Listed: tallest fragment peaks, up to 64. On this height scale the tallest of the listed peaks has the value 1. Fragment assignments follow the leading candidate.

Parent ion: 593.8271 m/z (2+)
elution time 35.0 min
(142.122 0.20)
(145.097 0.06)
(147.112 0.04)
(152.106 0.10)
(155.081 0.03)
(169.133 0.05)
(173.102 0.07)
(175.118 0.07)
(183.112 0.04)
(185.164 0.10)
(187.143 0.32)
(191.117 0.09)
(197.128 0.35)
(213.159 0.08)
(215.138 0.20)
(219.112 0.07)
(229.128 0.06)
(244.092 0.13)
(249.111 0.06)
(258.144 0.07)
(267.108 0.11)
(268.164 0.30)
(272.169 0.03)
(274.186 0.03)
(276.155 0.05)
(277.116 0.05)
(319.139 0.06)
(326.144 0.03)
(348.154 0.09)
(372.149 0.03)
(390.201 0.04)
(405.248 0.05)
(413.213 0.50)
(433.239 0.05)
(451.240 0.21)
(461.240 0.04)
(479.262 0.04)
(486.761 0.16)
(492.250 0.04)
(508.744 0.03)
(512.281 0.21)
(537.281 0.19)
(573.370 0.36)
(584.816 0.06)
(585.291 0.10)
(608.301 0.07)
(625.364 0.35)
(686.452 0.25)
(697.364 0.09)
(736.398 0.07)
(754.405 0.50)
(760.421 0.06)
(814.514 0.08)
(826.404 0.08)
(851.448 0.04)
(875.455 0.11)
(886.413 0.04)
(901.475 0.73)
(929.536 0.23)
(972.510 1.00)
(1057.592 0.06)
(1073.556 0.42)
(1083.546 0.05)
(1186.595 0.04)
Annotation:
y1 +K 147.112
y2 +E 276.155
y3 +H 413.213
y4 +V 512.281
y5 +L 625.364
y6 +E 754.405
y7 +F 901.475
y7^2 451.240
y8 +A 972.510
y8^2 486.761
y9 +T 1073.556
y9^2 537.281
b2 +LT 215.138
b4 +AF 433.239
y2-18 258.144
y6-18 736.398
b2-18 197.128
b3-18 268.164
a2 187.143
a4 405.248
parent-18^2 584.816
int(LV-28) 185.164
int(AF-28) 191.117
int(LV) 213.159
int(AF) 219.112
int(HE) 267.108
int(FE) 277.116
int(AFE) 348.154
int(FEL) 390.201
int(AFEL) 461.240
int(ELVH) 479.262
Best match: LTAFELVHEK [99%]
Modifications: none; Formula: C55H87N13O16; Precursor mass error: +0.2 ppm; Matched intensity: 70%; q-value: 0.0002; Measured neutral mass: 1185.640 Da

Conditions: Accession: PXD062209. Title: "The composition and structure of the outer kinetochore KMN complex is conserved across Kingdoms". Sample from Arabidopsis thaliana. Arabidopsis cell cultures expressing GSrhino-tagged baits; GSrhino affinity pull-down, on-bead tryptic digestion; LC-MS/MS on Q Exactive; NSAF-based filtering against a control AP-MS dataset. Sample conditions: material: cell suspension culture; extract: GSrhino affinity purification, on-bead digest. Protease for the digest: trypsin. What were the spectra measured on? Q Exactive.